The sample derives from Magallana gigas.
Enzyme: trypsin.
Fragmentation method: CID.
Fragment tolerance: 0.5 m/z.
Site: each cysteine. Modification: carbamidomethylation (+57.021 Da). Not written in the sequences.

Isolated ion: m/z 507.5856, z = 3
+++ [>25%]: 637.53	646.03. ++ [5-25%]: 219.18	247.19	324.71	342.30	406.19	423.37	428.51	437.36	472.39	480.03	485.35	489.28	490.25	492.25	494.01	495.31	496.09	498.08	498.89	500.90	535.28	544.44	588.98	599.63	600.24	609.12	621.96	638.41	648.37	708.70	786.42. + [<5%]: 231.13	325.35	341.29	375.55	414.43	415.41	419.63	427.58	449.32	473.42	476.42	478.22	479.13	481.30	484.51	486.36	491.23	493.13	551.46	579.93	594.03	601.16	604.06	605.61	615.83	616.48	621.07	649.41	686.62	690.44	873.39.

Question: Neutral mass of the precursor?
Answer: It comes to 1519.735 Da, via (m/z − 1.00728) × 3.

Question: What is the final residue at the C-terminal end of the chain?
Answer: The residue is lysine (K).

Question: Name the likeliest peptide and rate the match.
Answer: DDNGKPFVLECVK
ID confidence: 99%
Other possibilities: none found

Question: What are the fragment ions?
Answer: y11²⁺ 646.03; y5 648.37; y4 535.28; y10²⁺ 588.98; y5²⁺ 324.71; y3 406.19; y5 13C 649.41; b2 231.13; b8 873.39

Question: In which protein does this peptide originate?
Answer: Aspartate aminotransferase (A0A8W8JXT7), residues 68 to 80 (shared; other genes: 3).

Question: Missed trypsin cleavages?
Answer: Zero missed sites.